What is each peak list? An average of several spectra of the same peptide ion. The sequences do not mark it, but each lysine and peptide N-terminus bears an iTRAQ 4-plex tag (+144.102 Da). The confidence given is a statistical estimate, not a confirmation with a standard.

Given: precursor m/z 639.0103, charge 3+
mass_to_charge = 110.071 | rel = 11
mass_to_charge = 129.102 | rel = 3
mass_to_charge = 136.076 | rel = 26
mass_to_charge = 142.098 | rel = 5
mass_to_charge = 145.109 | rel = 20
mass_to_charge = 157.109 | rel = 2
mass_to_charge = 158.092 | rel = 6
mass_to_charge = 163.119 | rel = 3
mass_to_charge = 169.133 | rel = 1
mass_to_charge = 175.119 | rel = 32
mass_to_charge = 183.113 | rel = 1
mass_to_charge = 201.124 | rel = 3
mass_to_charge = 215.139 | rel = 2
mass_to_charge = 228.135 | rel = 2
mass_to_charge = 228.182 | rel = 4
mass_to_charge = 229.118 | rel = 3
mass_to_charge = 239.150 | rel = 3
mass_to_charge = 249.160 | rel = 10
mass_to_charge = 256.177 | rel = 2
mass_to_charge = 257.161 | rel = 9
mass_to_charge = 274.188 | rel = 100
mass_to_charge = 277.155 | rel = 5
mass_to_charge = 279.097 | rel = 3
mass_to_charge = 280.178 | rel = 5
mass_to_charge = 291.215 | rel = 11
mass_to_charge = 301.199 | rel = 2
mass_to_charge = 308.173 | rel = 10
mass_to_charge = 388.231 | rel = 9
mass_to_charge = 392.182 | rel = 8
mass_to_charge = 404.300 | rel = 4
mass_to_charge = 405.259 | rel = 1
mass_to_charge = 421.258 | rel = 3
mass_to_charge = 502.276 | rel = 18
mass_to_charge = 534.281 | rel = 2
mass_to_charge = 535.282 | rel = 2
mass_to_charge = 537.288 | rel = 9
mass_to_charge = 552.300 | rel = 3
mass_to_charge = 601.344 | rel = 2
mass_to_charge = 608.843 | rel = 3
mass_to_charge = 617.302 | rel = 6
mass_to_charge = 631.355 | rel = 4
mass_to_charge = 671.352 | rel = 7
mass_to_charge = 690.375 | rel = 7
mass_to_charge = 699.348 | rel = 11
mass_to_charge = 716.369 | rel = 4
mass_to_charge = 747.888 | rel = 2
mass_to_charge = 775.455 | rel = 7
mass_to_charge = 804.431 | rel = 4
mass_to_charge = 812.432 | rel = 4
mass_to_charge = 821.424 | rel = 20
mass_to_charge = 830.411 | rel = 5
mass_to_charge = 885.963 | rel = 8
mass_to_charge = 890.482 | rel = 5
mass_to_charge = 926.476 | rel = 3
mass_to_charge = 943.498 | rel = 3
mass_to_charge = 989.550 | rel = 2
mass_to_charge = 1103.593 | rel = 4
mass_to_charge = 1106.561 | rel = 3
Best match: YLDYLNVDKNDVR (near certain, 99%)
Formula: C80[13C]6H135N21[15N]2O26
Intensity explained: 80%
Bond coverage: 10 of 12
Residues whose order the peaks leave open: K9-D11
Explained peaks: 175.119: y1; 274.188: y2; 775.455: y5; 388.231: y5++; 890.482: y6; 989.550: y7; 1103.593: y8; 552.300: y8++; 608.843: y9++; 690.375: y10++; 747.888: y11++; 804.431: y12++; 308.173: b1; 421.258: b2; 699.348: b4; 812.432: b5; 926.476: b6; 821.424: b11++; 157.109: y1-H2O; 158.092: y1-NH3; 256.177: y2-H2O; 257.161: y2-NH3; 280.178: a1; 671.352: a4; 201.124: int. LD-CO; 228.135: int. LN; 229.118: int. LD; 249.160: int. YL-CO; 277.155: int. YL; 279.097: int. DY; 392.182: int. LDY; 502.276: int. DKN; 601.344: int. NVDK; 617.302: int. DKND; 136.076: imm Y; 145.109: whole tag

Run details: The analysed material came from Plasmodium falciparum. The data were collected using HCD fragmentation.